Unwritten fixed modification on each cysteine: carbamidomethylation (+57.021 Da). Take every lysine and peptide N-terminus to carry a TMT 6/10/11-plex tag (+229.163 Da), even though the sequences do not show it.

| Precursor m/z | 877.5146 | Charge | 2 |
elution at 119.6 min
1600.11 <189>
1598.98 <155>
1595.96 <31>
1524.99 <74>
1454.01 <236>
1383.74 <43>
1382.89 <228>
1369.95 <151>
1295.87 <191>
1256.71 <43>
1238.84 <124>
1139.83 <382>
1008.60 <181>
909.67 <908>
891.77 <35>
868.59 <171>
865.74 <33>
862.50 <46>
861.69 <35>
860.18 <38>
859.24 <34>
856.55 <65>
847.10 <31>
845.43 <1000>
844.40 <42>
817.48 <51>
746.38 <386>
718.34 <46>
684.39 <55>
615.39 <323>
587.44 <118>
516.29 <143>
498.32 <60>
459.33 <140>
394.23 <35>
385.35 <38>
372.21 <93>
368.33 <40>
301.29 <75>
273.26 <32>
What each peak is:
- a1, 273.26
- b1, 301.29
- y3-NH3, 368.33
- b2, 372.21
- y3, 385.35
- b3, 459.33
- b4, 516.29
- a5, 587.44
- b5, 615.39
- y6, 684.39
- b6, 746.38
- a7, 817.48
- b7, 845.43
- prec-H2O 2+, 868.59
- y8-H2O, 891.77
- y8, 909.67
- y9, 1008.60
- y10, 1139.83
- y11, 1238.84
- b11, 1256.71
- y12, 1295.87
- b12, 1369.95
- y13, 1382.89
- y13 13C, 1383.74
- y14, 1454.01
Likeliest peptide: AASGVMVPQSVLPLR - 99%
Mods: only the fixed ones | Molecular formula: C75[13C]4H137N20[15N]O21S | Error: +1.3 ppm | Share of listed intensity explained: 85% | Protein match: Uncharacterized protein (PAPYR_7973, A0ABQ8UBK2) | Residues: 470-484 | Organism: Paratrimastix pyriformis | Precursor neutral mass: 1753.015 Da | Order taken from the database: P8-Q9, S10-V11, P13-R15

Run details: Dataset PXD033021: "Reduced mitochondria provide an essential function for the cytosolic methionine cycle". The sample under study is from Paratrimastix pyriformis. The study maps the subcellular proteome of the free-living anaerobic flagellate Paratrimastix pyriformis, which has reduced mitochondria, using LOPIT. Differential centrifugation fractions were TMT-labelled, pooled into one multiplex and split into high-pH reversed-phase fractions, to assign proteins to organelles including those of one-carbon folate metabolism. Sample details: material: cells; tmt channels: differential centrifugation subcellular fractions (LOPIT). Peptides were generated by digestion with trypsin. Acquired on Orbitrap Fusion with CID. Fragments were measured at unit resolution, so match them within 0.5 m/z.